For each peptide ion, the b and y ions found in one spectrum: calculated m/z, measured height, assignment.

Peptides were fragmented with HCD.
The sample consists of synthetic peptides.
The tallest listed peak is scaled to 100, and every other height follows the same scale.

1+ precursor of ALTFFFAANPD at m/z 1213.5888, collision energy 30
231.098 (100) = y(2)
286.176 (37) = b(3)
345.140 (25) = y(3)
433.245 (42) = b(4)
580.313 (51) = b(5)
727.381 (53) = b(6)
798.419 (59) = b(7)
869.456 (25) = b(8)
983.499 (25) = b(9)

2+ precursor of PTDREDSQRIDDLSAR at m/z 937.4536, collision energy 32
175.119 (20) = y(1)
333.188 (5) = y(3)
446.272 (92) = y(4)
470.236 (8) = b(4)
561.299 (100) = y(5)
599.278 (10) = b(5)
657.308 (5) = b(11)^2
714.305 (56) = b(6)
714.821 (19) = b(12)^2
780.890 (42) = y(13)^2
838.403 (6) = y(14)^2
850.398 (34) = b(15)^2
1160.602 (23) = y(10)
1275.629 (5) = y(11)
1313.608 (29) = b(11)
1428.635 (11) = b(12)

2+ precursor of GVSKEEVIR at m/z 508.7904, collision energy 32
157.097 (24) = b(2)
175.119 (19) = y(1)
244.129 (5) = b(3)
288.203 (6) = y(2)
372.224 (2) = b(4)
387.229 (23) = y(6)^2
387.271 (10) = y(3)
421.735 (9) = b(8)^2
430.745 (71) = y(7)^2
480.280 (6) = y(8)^2
501.267 (5) = b(5)
516.314 (36) = y(4)
630.309 (2) = b(6)
645.357 (100) = y(5)
729.378 (3) = b(7)
773.452 (23) = y(6)
842.462 (6) = b(8)
860.484 (71) = y(7)

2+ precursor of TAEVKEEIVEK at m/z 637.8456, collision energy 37
147.113 (44) = y(1)
173.092 (100) = b(2)
276.155 (34) = y(2)
302.135 (77) = b(3)
375.224 (21) = y(3)
401.203 (10) = b(4)
437.748 (8) = y(7)^2
487.282 (10) = y(8)^2
488.308 (13) = y(4)
500.271 (18) = b(9)^2
529.298 (5) = b(5)
551.803 (4) = y(9)^2
587.322 (7) = y(10)^2
617.350 (12) = y(5)
658.341 (10) = b(6)
746.393 (33) = y(6)
787.383 (25) = b(7)
874.488 (47) = y(7)
900.467 (16) = b(8)
973.556 (23) = y(8)
999.536 (3) = b(9)
1102.599 (13) = y(9)

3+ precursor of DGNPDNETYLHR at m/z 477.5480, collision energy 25
173.056 (9) = b(2)
175.119 (6) = y(1)
287.099 (8) = b(3)
294.666 (1) = y(4)^2
312.178 (7) = y(2)
345.190 (1) = y(5)^2
425.262 (8) = y(3)
466.733 (6) = y(7)^2
524.246 (7) = y(8)^2
572.773 (100) = y(9)^2
588.325 (8) = y(4)
629.794 (5) = y(10)^2
658.305 (1) = y(11)^2
689.373 (7) = y(5)
818.416 (2) = y(6)
932.458 (6) = y(7)
1047.485 (5) = y(8)

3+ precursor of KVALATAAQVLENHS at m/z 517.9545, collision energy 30
106.050 (4) = y(1)
228.171 (2) = b(2)
243.109 (19) = y(2)
292.692 (3) = b(6)^2
299.208 (2) = b(3)
300.143 (14) = y(5)^2
328.211 (12) = b(7)^2
349.677 (5) = y(6)^2
357.152 (22) = y(3)
363.729 (23) = b(8)^2
412.292 (6) = b(4)
413.706 (4) = y(7)^2
427.758 (9) = b(9)^2
449.225 (2) = y(8)^2
477.293 (6) = b(10)^2
483.329 (13) = b(5)
486.194 (45) = y(4)
584.377 (18) = b(6)
598.356 (1) = b(12)^2
599.278 (100) = y(5)
655.414 (61) = b(7)
698.347 (55) = y(6)
726.451 (30) = b(8)
826.405 (11) = y(7)
854.509 (46) = b(9)
897.442 (5) = y(8)
953.578 (11) = b(10)
968.480 (1) = y(9)